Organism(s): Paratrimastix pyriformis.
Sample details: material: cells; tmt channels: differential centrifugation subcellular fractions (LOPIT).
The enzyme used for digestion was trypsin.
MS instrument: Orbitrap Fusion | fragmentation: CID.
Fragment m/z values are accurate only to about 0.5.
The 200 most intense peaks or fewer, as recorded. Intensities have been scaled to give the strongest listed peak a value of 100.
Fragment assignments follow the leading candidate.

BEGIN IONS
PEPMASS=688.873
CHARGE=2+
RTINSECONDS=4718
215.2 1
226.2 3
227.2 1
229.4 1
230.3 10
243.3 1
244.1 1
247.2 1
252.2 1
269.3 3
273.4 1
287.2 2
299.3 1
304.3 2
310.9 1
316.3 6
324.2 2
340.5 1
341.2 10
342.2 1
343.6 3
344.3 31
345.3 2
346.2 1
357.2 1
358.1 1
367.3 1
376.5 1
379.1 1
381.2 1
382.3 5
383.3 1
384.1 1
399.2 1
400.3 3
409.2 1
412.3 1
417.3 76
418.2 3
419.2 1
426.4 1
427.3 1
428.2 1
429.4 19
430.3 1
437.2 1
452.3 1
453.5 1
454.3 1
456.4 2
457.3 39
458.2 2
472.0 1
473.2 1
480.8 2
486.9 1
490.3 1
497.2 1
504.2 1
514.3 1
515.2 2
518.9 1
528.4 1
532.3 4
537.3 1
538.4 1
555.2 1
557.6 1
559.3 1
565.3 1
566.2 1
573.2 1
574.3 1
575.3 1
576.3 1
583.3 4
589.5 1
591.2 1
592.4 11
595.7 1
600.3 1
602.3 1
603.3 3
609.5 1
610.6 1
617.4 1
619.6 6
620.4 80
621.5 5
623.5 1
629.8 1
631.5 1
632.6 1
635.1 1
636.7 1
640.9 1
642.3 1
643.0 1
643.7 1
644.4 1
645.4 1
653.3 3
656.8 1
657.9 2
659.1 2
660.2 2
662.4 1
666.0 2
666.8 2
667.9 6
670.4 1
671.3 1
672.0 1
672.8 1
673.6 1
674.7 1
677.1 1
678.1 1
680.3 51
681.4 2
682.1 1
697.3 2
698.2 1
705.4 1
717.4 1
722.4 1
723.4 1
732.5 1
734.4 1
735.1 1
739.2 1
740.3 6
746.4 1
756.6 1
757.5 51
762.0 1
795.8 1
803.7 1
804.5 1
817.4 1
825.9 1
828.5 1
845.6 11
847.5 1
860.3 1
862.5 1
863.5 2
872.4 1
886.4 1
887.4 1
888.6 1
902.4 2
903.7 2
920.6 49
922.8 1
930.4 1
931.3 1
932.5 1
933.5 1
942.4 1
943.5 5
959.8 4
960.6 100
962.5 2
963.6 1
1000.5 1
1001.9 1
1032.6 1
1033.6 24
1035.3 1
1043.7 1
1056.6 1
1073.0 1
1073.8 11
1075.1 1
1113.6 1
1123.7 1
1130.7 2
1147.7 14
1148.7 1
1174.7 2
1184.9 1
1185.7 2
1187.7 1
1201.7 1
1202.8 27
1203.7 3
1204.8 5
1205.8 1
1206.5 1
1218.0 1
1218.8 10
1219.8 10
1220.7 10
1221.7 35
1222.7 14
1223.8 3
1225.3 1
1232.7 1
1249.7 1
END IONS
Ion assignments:
a1: 316.3
b1: 344.3
y3-NH3: 400.3
y3: 417.3
y3 13C: 418.2
a2: 429.4
b2: 457.3
b2 13C: 458.2
y4: 532.3
a3: 592.4
b3-NH3: 603.3
b3: 620.4
b3 13C: 621.5
p-H2O 2+: 680.3
y6: 757.5
b5: 845.6
y7-NH3: 903.7
y7: 920.6
b6-NH3: 943.5
b6: 960.6
y8: 1033.6
b7: 1073.8
a8: 1174.7
b8: 1202.8
b8 13C: 1203.7
Proposed sequence: (tmt)-NIYPQDLER - 0.99
Modifications: a TMT 6/10/11-plex tag on the N-terminus; Monoisotopic mass: 1375.7299 Da; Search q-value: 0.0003; Protein: 6-deoxyerythronolide-B synthase EryA1 (PAPYR_2110, A0ABQ8UUU9); Protein positions: 476-484; Residues the ladder does not order: P4-Q5